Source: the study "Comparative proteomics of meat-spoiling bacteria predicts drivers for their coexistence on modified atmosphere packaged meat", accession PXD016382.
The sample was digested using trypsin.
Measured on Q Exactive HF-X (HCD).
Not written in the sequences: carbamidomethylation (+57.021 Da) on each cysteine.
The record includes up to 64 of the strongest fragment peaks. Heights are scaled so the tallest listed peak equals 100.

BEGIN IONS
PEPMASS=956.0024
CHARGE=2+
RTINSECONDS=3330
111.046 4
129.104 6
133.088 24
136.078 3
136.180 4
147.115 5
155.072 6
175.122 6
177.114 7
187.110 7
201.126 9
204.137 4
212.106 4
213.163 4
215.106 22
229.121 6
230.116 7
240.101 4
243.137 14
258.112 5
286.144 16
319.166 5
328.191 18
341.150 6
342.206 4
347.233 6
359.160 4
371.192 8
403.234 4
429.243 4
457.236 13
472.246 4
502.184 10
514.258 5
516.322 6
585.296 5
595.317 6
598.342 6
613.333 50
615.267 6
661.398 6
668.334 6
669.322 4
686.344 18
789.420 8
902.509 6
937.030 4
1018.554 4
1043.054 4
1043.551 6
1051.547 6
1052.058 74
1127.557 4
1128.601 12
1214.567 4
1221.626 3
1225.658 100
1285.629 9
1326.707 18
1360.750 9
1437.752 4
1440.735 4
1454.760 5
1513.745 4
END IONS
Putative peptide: DVLEQTPPELSADIIDR
ID confidence: high
Theoretical neutral mass: 1909.9633 Da
Mass error: +14.1 ppm
Assignments:
175.122 y1
403.234 y3
516.322 y4
789.420 y7
902.509 y8
1128.601 y10
1225.658 y11
613.333 y11++
1326.707 y12
1454.760 y13
215.106 b2
328.191 b3
457.236 b4
585.296 b5
686.344 b6
1437.752 y13-NH3
668.334 b6-H2O
669.322 b6-NH3
187.110 a2
429.243 a4
201.126 int. LS
212.106 int. QT-H2O
213.163 int. VL
229.121 int. DI
230.116 int. QT
240.101 int. EQ-H2O
243.137 int. LE
258.112 int. EQ
341.150 int. EQT-H2O
342.206 int. VLE
359.160 int. EQT
472.246 int. LEQT
595.317 int. PPELSA